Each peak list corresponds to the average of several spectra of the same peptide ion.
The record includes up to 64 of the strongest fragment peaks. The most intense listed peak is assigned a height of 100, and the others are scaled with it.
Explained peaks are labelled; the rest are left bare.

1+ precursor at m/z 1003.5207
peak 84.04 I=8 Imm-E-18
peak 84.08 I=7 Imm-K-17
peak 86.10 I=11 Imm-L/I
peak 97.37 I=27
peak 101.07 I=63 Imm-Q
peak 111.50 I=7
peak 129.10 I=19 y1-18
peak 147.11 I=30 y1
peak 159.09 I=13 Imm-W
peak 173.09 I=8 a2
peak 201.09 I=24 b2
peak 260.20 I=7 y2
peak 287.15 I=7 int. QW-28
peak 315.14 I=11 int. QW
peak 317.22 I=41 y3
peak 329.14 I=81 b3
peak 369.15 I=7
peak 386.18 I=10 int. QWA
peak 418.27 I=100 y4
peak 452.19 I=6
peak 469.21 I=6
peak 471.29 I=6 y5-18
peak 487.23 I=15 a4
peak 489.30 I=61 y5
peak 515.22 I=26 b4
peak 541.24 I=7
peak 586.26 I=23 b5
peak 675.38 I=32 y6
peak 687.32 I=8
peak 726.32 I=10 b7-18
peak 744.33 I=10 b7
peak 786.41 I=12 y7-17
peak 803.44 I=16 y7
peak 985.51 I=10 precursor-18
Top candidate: AEQWATGLK (confident)
PTMs: none | Chemical formula: C45H70N12O14 | Explained intensity: 91% | Protein match: Outer membrane porin F (ompF, P02931) | Protein positions: 233-241 | Protein's organism: Escherichia coli

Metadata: Derived from Escherichia coli. The experiment used HCD for fragmentation.